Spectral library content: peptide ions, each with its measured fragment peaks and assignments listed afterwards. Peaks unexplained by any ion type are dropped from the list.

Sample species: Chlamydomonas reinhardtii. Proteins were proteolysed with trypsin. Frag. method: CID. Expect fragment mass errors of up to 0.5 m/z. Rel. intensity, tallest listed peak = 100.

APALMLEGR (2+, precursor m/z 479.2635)
[169.09,10](b2)  [175.13,9](y1)  [232.21,23](y2)  [240.14,16](b3)  [325.23,20](a4)
[353.27,30](b4)  [354.22,6](b4 isotope)  [361.21,21](y3)  [395.31,16](y7++)  [443.87,99](y8++)
[456.28,10](y4-H2O or a5)  [470.51,40](prec-H2O++)  [474.24,34](y4)  [597.35,15](b6)  [598.37,6](b6 isotope)
[605.28,100](y5)  [606.27,29](y5 isotope)  [718.35,39](y6)  [719.34,13](y6 isotope)  [726.34,13](b7)
[727.39,5](b7 isotope)  [789.39,53](y7)  [790.34,21](y7 isotope)
Assignment confidence: 99%

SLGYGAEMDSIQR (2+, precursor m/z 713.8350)
[258.13,6](b3)  [303.27,7](y2)  [393.16,21](a4)  [421.19,11](b4)  [460.21,9](b5-H2O)
[478.11,12](b5)  [503.28,30](y4)  [504.29,9](y4 isotope)  [531.28,13](b6-H2O)  [549.27,9](b6)
[585.40,25](y10++)  [604.88,16](y11-H2O++)  [613.87,100](y11++)  [618.35,36](y5)  [619.38,8](y5 isotope)
[650.37,6](a7)  [660.36,13](b7-H2O)  [670.42,11](y12++)  [678.27,18](b7)  [679.26,10](b7 isotope)
[704.62,50](prec-H2O++)  [731.29,6](y6-H2O)  [749.32,49](y6)  [750.34,14](y6 isotope)  [791.35,7](b8-H2O)
[809.36,10](b8)  [878.38,60](y7)  [879.35,23](y7 isotope)  [924.32,16](b9)  [949.45,29](y8)
[950.43,8](y8 isotope)  [1006.48,87](y9)  [1007.46,40](y9 isotope)  [1169.51,10](y10)  [1226.57,23](y11)
[1227.53,11](y11 isotope)  [1252.68,10](b12)
Assignment confidence: 99%

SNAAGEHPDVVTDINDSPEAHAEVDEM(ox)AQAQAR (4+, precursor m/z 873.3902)
[445.23,17](y4)  [573.31,14](y5)  [638.46,7](b13-H2O++)  [644.37,16](y6)  [647.43,26](b13++)
[704.03,19](b14++)  [791.41,11](y7)  [805.62,11](y22+++)  [818.65,18](b16++)  [861.98,11](b17++)
[885.14,15](y16++)  [920.46,7](y8)  [928.66,37](y17++)  [986.16,39](y18++)  [1010.56,9](b20++)
[1043.20,100](y19++)  [1050.04,13](y29+++)  [1073.82,25](y30+++)  [1077.54,17](b11)  [1078.60,8](b11 isotope)
[1097.50,24](y31+++)  [1099.75,11](y20++)  [1157.25,12](y21++)  [1178.95,14](b23++)  [1207.76,11](y22++)
[1228.77,32](b24++)  [1286.37,15](b25++)  [1293.55,12](b13)  [1294.67,7](b13 isotope)  [1350.89,11](b26++)
Assignment confidence: 99%

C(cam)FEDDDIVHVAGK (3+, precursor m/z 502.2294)
[256.32,8](y5++)  [275.26,6](y3)  [280.17,27](a2 or y8+++)  [305.92,8](y6++)  [308.20,10](b2)
[362.43,17](y7++)  [374.27,11](y4)  [419.78,12](y8++)  [437.21,7](b3)  [477.23,11](y9++)
[511.29,21](y5)  [512.28,6](y5 isotope)  [534.88,36](y10++)  [599.55,100](y11++)  [610.34,22](y6)
[611.30,9](y6 isotope)  [615.80,5](b10++)  [667.14,5](b5)  [672.99,18](y12++)  [764.19,10](b6-H2O)
[782.20,13](b6)  [783.22,5](b6 isotope)  [895.24,5](b7)
Assignment confidence: 99%

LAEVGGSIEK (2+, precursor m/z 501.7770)
[157.15,8](a2)  [185.10,26](b2)  [314.16,27](b3)  [385.25,18](a4)  [413.17,37](b4)
[414.17,8](b4 isotope)  [470.20,21](b5)  [476.33,6](y4)  [492.42,65](prec-H2O++)  [533.26,22](y5)
[534.28,5](y5 isotope)  [590.28,100](y6)  [591.28,30](y6 isotope)  [689.36,54](y7)  [690.35,17](y7 isotope)
[818.38,88](y8)  [819.37,37](y8 isotope)  [856.41,10](b9)  [889.40,10](y9)  [890.41,5](y9 isotope)
Assignment confidence: 99%